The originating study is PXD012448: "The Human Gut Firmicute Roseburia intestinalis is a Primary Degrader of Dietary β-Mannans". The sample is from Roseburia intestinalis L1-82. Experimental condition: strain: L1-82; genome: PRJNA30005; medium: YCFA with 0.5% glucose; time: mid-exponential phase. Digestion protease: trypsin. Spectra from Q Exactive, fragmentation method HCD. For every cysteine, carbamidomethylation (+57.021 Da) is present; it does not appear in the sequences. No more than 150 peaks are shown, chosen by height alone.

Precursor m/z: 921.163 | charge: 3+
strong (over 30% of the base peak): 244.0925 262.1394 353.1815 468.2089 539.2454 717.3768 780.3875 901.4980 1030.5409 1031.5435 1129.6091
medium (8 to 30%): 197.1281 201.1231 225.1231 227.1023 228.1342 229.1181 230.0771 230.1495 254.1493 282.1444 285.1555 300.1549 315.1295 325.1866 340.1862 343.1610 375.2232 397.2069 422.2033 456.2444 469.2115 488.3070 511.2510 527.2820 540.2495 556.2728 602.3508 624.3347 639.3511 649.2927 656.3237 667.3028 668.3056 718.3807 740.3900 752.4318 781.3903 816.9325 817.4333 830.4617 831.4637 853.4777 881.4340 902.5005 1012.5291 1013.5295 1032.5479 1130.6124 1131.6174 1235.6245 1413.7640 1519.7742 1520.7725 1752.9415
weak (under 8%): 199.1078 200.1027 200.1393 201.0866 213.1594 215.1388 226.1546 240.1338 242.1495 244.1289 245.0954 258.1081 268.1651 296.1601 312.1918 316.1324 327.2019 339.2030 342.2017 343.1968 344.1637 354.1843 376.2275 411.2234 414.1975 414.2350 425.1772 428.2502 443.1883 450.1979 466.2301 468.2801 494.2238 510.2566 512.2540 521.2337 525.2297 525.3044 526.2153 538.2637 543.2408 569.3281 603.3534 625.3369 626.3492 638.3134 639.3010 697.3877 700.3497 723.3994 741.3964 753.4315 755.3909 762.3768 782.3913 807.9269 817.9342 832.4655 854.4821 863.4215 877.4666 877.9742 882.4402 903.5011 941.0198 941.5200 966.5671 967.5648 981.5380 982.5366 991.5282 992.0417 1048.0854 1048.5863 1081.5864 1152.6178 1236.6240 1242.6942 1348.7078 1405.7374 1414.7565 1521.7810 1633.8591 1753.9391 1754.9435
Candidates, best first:
* (pyro)-QLGADAQLTKPEIGNLVEAIDNLIDK, 99%
Modified residues: cyclisation to pyroglutamate on the N-terminus | Elemental formula: C121H201N31O42 | Protein's organism: Roseburia intestinalis | Measured neutral mass: 2760.467 Da | Order taken from the database: Q1-L2, P11-E12, D25-K26
Annotation:
197.1281 a2
199.1078 int(PE-CO)
200.1027 int(AQ)
200.1393 int(NL-CO)
201.0866 int(EA)
201.1231 int(VE-CO)
213.1594 int(LV)
215.1388 int(LT)
225.1231 b2
226.1546 int(KP)
227.1023 int(PE)
228.1342 int(NL)
229.1181 int(VE)
230.0771 int(DN)
230.1495 int(TK)
242.1495 int(QL)
244.0925 int(GAD)
244.1289 y2-H2O
245.0954 int(GAD) M+1
254.1493 a3
258.1081 int(ADA)
262.1394 y2
282.1444 b3
285.1555 int(IGN)
300.1549 int(EIG)
315.1295 int(DAQ)
316.1324 int(DAQ) M+1
325.1866 a4
327.2019 int(TKP)
340.1862 int(PEI)
342.2017 int(LVE)
343.1610 int(IDN)
343.1968 int(QLT)
344.1637 int(IDN) M+1
353.1815 b4
354.1843 b4 M+1
375.2232 y3
376.2275 y3 M+1
397.2069 int(PEIG)
414.1975 int(EIGN)
414.2350 int(AQLT)
450.1979 b5-H2O
456.2444 int(TKPE)
468.2089 b5
468.2801 int(KPEI)
469.2115 b5 M+1
488.3070 y4
511.2510 a6
512.2540 a6 M+1
521.2337 b6-H2O
539.2454 b6
540.2495 b6 M+1
602.3508 y5
603.3534 y5 M+1
624.3347 int(PEIGNL)
625.3369 int(PEIGNL) M+1
649.2927 b7-H2O
667.3028 b7
668.3056 b7 M+1
700.3497 y6-NH3
717.3768 y6
718.3807 y6 M+1
762.3768 b8-H2O
780.3875 b8
781.3903 b8 M+1
782.3913 b8 M+2
807.9269 b16-H2O^2+
816.9325 b16^2+
817.4333 b16^2+ M+1
817.9342 b16^2+ M+2
830.4617 y7
831.4637 y7 M+1
832.4655 y7 M+2
863.4215 b9-H2O
881.4340 b9
882.4402 b9 M+1
901.4980 y8
902.5005 y8 M+1
903.5011 y8 M+2
941.0198 y17^2+
941.5200 y17^2+ M+1
1012.5291 y9-H2O
1013.5295 y9-H2O M+1
1030.5409 y9
1031.5435 y9 M+1
1032.5479 y9 M+2
1048.0854 y19^2+
1048.5863 y19^2+ M+1
1129.6091 y10
1130.6124 y10 M+1
1131.6174 y10 M+2
1235.6245 b12
1236.6240 b12 M+1
1242.6942 y11
1348.7078 b13
1405.7374 b14
1413.7640 y13
1414.7565 y13 M+1
1519.7742 b15
1520.7725 b15 M+1
1521.7810 b15 M+2
1752.9415 y16
1753.9391 y16 M+1
1754.9435 y16 M+2